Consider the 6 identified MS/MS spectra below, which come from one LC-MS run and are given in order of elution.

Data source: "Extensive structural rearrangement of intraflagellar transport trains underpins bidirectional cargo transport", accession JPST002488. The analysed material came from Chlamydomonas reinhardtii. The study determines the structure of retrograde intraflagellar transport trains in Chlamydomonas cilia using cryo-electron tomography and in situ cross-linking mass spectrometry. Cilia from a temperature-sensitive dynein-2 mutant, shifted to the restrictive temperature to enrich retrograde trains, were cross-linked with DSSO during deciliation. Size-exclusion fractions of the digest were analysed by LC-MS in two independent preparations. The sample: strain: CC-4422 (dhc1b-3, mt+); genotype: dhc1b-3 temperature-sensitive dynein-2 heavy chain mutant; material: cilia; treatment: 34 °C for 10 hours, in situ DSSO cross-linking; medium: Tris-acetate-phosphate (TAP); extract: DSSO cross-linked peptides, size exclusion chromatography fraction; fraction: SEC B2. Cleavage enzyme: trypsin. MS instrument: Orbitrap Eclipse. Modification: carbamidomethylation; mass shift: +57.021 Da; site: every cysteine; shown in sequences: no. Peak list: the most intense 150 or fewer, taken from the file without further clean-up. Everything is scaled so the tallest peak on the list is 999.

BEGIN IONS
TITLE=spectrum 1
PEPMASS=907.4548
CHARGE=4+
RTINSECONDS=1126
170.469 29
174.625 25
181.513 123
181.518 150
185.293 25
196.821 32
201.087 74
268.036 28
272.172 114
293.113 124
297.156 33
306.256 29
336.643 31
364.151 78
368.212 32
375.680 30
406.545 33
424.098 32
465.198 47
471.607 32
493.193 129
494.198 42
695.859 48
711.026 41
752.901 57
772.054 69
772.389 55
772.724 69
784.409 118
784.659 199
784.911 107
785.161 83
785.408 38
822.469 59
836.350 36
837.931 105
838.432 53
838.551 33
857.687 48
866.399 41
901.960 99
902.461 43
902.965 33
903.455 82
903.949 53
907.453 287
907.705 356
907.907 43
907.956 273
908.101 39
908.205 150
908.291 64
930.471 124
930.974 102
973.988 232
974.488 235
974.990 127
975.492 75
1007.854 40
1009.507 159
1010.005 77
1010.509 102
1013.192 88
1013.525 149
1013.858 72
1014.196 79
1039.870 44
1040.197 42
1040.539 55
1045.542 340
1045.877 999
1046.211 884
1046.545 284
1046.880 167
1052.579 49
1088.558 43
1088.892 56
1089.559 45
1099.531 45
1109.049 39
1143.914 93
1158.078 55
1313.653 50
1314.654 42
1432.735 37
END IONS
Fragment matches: 201.087 b2+ | 272.172 y2+ | 293.113 int EY | 297.156 int PAQ | 364.151 b3+ | 465.198 a4+ | 493.193 b4+ | 494.198 b4+ M+1 | 695.859 y12++ | 772.054 y23+++ | 772.389 y23+++ M+1 | 772.724 y23+++ M+2 | 837.931 y15++ | 838.432 y15++ M+1 | 901.960 y17++ | 902.461 y17++ M+1 | 902.965 y17++ M+2 | 907.453 parent++++ | 907.705 parent++++ M+1 | 907.956 parent++++ M+2 | 908.205 parent++++ M+3 | 930.471 y18++ | 930.974 y18++ M+1 | 973.988 y19++ | 974.488 y19++ M+1 | 974.990 y19++ M+2 | 975.492 y19++ M+3 | 1009.507 y20++ | 1010.005 y20++ M+1 | 1010.509 y20++ M+2 | 1013.192 y29+++ | 1013.525 y29+++ M+1 | 1013.858 y29+++ M+2 | 1014.196 y29+++ M+3 | 1045.542 y30+++ | 1045.877 y30+++ M+1 | 1046.211 y30+++ M+2 | 1046.545 y30+++ M+3 | 1088.558 y31+++ | 1088.892 y31+++ M+1 | 1109.049 y22++ | 1313.653 b11+ | 1314.654 b11+ M+1
Ranking:
* AEYEPPPRPYLPAQASGGAGNLSYLSRPQSAEPR: fairly high, 90%
Protein match: Uncharacterized protein (CHLRE_01g009850v5, A0A2K3E5B7) | Position in protein: 95-128 | Order not fixed by the main ion series: A1-E2, P6-L11, A13-Q14, G18-A19, G20-L22, S23-E32, P33-R34

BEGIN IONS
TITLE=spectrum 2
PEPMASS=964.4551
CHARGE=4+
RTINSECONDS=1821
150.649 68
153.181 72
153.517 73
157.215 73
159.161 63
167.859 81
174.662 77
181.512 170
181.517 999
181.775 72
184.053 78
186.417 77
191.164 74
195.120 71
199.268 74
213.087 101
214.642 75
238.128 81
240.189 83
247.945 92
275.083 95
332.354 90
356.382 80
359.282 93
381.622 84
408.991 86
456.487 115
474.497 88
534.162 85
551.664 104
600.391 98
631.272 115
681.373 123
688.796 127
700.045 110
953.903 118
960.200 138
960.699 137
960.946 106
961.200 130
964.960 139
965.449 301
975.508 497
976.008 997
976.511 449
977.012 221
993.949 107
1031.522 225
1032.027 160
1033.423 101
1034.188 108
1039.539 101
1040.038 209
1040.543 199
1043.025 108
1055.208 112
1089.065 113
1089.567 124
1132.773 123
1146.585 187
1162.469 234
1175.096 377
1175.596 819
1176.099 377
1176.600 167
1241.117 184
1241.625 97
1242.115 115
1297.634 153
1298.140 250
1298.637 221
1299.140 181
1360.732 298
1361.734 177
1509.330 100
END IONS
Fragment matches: 631.272 b12++ | 960.200 parent-NH3++++ | 975.508 y18++ | 976.008 y18++ M+1 | 976.511 y18++ M+2 | 977.012 y18++ M+3 | 1033.423 b10+ | 1039.539 y19++ | 1040.038 y19++ M+1 | 1040.543 y19++ M+2 | 1089.065 y20++ | 1089.567 y20++ M+1 | 1146.585 y21++ | 1162.469 b11+ | 1175.096 y22++ | 1175.596 y22++ M+1 | 1176.099 y22++ M+2 | 1176.600 y22++ M+3 | 1297.634 y24++ | 1298.140 y24++ M+1 | 1298.637 y24++ M+2 | 1299.140 y24++ M+3 | 1360.732 y13+ | 1361.734 y13+ M+1
Ranking:
* DKNAAGMETDEVNMGDVQPDYTIPKDTSVTAELTAK: fairly high, 90%
Protein match: Uncharacterized protein (CHLRE_12g502300v5, A8IJE5) | Position in protein: 22-57 | Order not fixed by the main ion series: D1-D10, N13-M14, P19-I23, P24-K36

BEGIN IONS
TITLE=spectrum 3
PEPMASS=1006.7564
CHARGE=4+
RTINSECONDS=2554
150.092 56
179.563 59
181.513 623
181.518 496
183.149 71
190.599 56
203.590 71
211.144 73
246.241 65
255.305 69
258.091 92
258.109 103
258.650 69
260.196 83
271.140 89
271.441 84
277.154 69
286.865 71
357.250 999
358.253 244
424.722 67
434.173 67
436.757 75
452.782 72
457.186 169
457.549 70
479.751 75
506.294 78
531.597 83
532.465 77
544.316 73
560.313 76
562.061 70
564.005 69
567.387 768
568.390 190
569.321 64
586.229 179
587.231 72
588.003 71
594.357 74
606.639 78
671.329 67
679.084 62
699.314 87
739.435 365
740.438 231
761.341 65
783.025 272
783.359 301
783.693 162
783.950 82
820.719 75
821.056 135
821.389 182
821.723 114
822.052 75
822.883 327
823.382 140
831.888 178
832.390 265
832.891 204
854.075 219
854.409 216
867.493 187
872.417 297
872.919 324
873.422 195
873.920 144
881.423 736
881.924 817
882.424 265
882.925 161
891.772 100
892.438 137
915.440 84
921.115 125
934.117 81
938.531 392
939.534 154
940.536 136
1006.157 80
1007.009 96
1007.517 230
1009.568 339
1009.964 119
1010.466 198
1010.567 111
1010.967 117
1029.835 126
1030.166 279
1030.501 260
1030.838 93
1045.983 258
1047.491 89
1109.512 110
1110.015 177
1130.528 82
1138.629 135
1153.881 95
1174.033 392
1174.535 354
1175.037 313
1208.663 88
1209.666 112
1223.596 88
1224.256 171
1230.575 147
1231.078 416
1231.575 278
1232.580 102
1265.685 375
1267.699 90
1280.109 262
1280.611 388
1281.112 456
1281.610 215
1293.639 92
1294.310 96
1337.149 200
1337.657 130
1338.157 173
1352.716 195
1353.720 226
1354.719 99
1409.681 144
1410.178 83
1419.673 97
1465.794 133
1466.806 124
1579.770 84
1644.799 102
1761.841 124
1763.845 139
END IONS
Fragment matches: 183.149 int PL-CO | 211.144 int PL | 258.091 int PC | 258.109 int QE | 260.196 y2+ | 271.140 int AQA | 277.154 b2+ | 357.250 y3+ | 358.253 y3+ M+1 | 457.186 int PCAQ | 560.313 y11-H2O++ | 567.387 y5+ | 568.390 y5+ M+1 | 569.321 y11++ | 586.229 int PCAQE | 587.231 int PCAQE M+1 | 699.314 int PCAQEL | 739.435 y7+ | 740.438 y7+ M+1 | 783.025 b21+++ | 783.359 b21+++ M+1 | 783.693 b21+++ M+2 | 820.719 b22+++ | 821.056 b22+++ M+1 | 821.389 b22+++ M+2 | 821.723 b22+++ M+3 | 822.883 b15-H2O++ | 823.382 b15-H2O++ M+1 | 831.888 b15++ | 832.390 b15++ M+1 | 832.891 b15++ M+2 | 867.493 y8+ | 872.417 b16-H2O++ | 872.919 b16-H2O++ M+1 | 873.422 b16-H2O++ M+2 | 873.920 b16-H2O++ M+3 | 881.423 b16++ | 881.924 b16++ M+1 | 882.424 b16++ M+2 | 882.925 b16++ M+3 | 938.531 y9+ | 939.534 y9+ M+1 | 940.536 y9+ M+2 | 1009.568 y10+ | 1009.964 b18++ | 1010.466 b18++ M+1 | 1010.567 y10+ M+1 | 1010.967 b18++ M+2 | 1109.512 b20++ | 1110.015 b20++ M+1 | 1174.033 b21++ | 1174.535 b21++ M+1 | 1175.037 b21++ M+2 | 1208.663 y12+ | 1209.666 y12+ M+1 | 1230.575 b22++ | 1231.078 b22++ M+1 | 1231.575 b22++ M+2 | 1265.685 y13+ | 1280.109 b23++ | 1280.611 b23++ M+1 | 1281.112 b23++ M+2 | 1281.610 b23++ M+3 | 1352.716 y14+ | 1353.720 y14+ M+1 | 1354.719 y14+ M+2 | 1465.794 y15+ | 1466.806 y15+ M+1 | 1761.841 b16+
Ranking:
* LYVNRPHMGFSDTGSVPCAQELVLSGAQAAQGDPLPLK: high, 99%
Protein match: Uncharacterized protein (CHLRE_17g730250v5, A8JFH5) | Position in protein: 81-118 | Order not fixed by the main ion series: L1-Y2, V3-S15, P17-C18, A19-Q20, G32-D33, P34-L35, L37-K38

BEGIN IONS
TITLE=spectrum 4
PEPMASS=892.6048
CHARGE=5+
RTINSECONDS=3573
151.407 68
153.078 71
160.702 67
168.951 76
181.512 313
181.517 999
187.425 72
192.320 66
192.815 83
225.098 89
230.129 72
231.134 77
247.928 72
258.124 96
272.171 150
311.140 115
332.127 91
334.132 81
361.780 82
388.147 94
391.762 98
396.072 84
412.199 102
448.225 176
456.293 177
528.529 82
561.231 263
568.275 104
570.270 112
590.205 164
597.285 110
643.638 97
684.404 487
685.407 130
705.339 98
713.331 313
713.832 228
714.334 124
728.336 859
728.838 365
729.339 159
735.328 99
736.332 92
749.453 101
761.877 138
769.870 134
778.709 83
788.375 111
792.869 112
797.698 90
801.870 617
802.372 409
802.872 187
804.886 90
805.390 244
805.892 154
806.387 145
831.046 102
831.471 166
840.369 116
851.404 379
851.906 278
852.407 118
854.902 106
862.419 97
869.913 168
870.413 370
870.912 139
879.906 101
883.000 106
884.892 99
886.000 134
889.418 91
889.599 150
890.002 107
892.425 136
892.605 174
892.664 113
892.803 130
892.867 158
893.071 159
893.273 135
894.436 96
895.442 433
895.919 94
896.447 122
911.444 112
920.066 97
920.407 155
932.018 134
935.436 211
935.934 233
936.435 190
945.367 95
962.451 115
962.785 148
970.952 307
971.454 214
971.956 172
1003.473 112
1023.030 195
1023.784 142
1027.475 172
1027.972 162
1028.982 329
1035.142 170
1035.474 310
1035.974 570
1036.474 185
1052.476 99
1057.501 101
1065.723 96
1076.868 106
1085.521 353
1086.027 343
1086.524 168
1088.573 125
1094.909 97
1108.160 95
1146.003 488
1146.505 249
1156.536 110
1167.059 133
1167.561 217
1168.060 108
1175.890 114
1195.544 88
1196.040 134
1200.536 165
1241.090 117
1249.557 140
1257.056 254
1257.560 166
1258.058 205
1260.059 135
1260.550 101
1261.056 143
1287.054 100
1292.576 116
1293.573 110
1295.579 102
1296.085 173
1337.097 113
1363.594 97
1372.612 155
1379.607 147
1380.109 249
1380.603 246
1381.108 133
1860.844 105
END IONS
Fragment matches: 225.098 b2+ | 272.171 y2+ | 332.127 int EAM | 388.147 int SAND | 448.225 b8++ | 456.293 y4+ | 561.231 int PSFND | 713.331 y12++ | 713.832 y12++ M+1 | 714.334 y12++ M+2 | 728.336 b13++ | 728.838 b13++ M+1 | 729.339 b13++ M+2 | 769.870 y13++ | 792.869 b14-H2O++ | 801.870 b14++ | 802.372 b14++ M+1 | 802.872 b14++ M+2 | 805.390 y14++ | 805.892 y14++ M+1 | 806.387 y14++ M+2 | 840.369 b23+++ | 851.404 b15++ | 851.906 b15++ M+1 | 852.407 b15++ M+2 | 869.913 y15++ | 892.605 parent^5 | 892.803 parent^5 M+1 | 895.442 b8+ | 896.447 b8+ M+1 | 920.066 y25+++ | 920.407 y25+++ M+1 | 935.436 y16++ | 935.934 y16++ M+1 | 936.435 y16++ M+2 | 970.952 y17++ | 971.454 y17++ M+1 | 971.956 y17++ M+2 | 1146.003 b21++ | 1146.505 b21++ M+1 | 1195.544 b22++ | 1196.040 b22++ M+1 | 1257.056 y22++ | 1257.560 y22++ M+1 | 1258.058 y22++ M+2 | 1260.059 b23++ | 1260.550 b23++ M+1 | 1261.056 b23++ M+2 | 1287.054 b24-NH3++ | 1292.576 y23++ | 1295.579 b24++ | 1296.085 b24++ M+1 | 1379.607 y25++ | 1380.109 y25++ M+1 | 1380.603 y25++ M+2 | 1381.108 y25++ M+3
Ranking:
* SHTGLHYVPSFNDFVSSANDDVEAMEALAQQQHDM[Oxidation]DLAPR: fairly high, 90%
Protein match: EF-hand domain-containing protein (CHLRE_06g271900v5, A8HVV6) | Position in protein: 14-53 | Order not fixed by the main ion series: S1-H2, T3-V8, P9-D13, N19-D21, A29-D36, L37-A38, P39-R40

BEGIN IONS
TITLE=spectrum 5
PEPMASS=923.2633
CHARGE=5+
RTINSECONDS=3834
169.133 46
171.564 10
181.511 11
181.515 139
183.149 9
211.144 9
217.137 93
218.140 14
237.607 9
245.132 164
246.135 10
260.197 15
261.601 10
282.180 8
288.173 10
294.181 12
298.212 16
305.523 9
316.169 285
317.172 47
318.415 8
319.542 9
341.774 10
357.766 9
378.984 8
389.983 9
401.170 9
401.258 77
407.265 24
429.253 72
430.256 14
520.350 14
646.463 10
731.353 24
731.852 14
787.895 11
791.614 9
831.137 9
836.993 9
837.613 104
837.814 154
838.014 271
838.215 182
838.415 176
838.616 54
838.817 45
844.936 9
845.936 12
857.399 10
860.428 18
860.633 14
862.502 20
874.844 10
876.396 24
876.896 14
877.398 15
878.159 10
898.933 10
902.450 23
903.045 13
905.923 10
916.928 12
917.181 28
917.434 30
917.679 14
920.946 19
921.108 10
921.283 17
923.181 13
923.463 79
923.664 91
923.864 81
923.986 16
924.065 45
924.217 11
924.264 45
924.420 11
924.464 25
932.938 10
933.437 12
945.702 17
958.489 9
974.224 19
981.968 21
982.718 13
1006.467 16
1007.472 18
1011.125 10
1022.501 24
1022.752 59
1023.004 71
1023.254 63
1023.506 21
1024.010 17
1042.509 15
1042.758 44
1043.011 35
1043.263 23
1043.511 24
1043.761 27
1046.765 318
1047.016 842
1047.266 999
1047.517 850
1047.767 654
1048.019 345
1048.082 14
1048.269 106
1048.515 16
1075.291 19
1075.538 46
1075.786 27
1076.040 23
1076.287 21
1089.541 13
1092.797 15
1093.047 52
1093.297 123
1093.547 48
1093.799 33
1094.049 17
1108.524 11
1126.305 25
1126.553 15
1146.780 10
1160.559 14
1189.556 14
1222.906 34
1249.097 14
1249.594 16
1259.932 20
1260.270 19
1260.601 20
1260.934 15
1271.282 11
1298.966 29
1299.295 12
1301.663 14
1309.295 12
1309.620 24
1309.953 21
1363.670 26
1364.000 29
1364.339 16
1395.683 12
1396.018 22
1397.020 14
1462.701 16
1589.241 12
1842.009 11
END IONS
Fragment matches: 217.137 a2+ | 218.140 a2+ M+1 | 245.132 b2+ | 246.135 b2+ M+1 | 260.197 y2+ | 288.173 a3+ | 316.169 b3+ | 317.172 b3+ M+1 | 401.258 a4+ | 407.265 y3+ | 429.253 b4+ | 430.256 b4+ M+1 | 520.350 y4+ | 731.353 y12++ | 731.852 y12++ M+1 | 787.895 y13++ | 862.502 y7+ | 958.489 y16++ | 1023.004 y17++ | 1023.506 y17++ M+1 | 1024.010 y17++ M+2 | 1301.663 y11+
Ranking:
* IMALPPVGQEVGENENTREDIFKEIDLLCGMNHENVIFLK: fairly high, 90%
Protein match: Gliding motility related CaM kinase (CHLRE_16g665364v5, Q6V8K6) | Position in protein: 216-255 | Order not fixed by the main ion series: I1-M2, P5-K23, I25-L27, G30-H33, E34-V36, L39-K40

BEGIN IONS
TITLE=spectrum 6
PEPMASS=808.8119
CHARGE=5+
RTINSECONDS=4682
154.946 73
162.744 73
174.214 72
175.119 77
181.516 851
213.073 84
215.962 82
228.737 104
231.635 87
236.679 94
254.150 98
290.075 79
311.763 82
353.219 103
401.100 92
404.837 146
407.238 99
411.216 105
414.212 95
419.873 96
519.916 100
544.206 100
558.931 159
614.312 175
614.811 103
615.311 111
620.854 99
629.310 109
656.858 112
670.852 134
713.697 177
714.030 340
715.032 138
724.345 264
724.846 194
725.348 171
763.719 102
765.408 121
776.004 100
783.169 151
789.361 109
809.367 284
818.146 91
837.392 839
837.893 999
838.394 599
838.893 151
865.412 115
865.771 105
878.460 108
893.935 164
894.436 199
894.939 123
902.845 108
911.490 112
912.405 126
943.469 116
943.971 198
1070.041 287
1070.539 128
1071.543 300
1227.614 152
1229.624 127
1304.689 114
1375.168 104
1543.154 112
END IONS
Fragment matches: 175.119 y1+ | 254.150 int PGV | 353.219 int PGVV | 614.312 b11++ | 614.811 b11++ M+1 | 615.311 b11++ M+2 | 629.310 y16+++ | 670.852 b12++ | 713.697 y19+++ | 714.030 y19+++ M+1 | 724.345 y12++ | 724.846 y12++ M+1 | 725.348 y12++ M+2 | 837.392 y14++ | 837.893 y14++ M+1 | 838.394 y14++ M+2 | 838.893 y14++ M+3 | 878.460 y7+ | 893.935 y15++ | 894.436 y15++ M+1 | 894.939 y15++ M+2 | 943.469 y16++ | 943.971 y16++ M+1 | 1070.041 y19++ | 1070.539 y19++ M+1 | 1227.614 b11+
Ranking:
* FLSHDVPLFNGIVSDLFPGVVLPEPDYGHLMEAMKR: fairly high, 90%
Protein match: AAA+ ATPase domain-containing protein (CHLRE_16g685450v5, A0A2K3CUR8) | Position in protein: 1626-1661 | Order not fixed by the main ion series: F1-G11, V13-F17, P18-V20, P23-E24, P25-H29, L30-K35